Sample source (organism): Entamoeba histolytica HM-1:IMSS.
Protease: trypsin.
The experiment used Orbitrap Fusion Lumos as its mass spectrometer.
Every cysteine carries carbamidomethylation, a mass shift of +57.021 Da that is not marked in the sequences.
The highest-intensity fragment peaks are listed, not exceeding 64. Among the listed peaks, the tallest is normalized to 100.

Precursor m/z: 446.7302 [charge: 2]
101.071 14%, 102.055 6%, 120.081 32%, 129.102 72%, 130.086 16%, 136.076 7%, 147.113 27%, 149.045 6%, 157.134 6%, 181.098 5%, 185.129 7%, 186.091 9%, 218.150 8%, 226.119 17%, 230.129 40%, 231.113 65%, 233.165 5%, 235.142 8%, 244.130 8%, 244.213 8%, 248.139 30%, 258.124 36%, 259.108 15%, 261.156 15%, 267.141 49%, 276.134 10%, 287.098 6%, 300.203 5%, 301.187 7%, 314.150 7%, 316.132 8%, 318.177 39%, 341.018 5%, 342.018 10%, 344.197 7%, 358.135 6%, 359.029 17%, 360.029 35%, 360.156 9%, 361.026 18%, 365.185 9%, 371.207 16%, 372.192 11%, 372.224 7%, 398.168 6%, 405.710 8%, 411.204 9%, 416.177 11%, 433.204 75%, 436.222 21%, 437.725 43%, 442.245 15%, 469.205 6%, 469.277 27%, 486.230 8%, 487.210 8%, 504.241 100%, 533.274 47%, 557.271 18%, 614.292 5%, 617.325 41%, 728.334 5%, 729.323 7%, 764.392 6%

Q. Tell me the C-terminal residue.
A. K, that is, lysine.

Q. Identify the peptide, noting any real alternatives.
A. QFIDQNK, almost certain, 99%

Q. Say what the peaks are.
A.
504.241,b4
129.102,y1-H2O
437.725,prec-H2O^2
617.325,y5
258.124,b2-H2O
120.081,immonium F
248.139,a2
147.113,y1
371.207,b3-H2O
130.086,y1-NH3
261.156,y2
259.108,b2-NH3
101.071,a1
372.192,b3-NH3
276.134,b2
244.130,y2-NH3
486.230,b4-H2O
729.323,b6-NH3
764.392,y6
358.135,internal DQN
728.334,b6-H2O
614.292,b5-H2O

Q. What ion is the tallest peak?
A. The peak at m/z 504.241 is assigned to b4, which represents the first 4 residues (QFID), charge 1+.

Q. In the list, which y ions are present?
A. y1, y2, y5 and y6.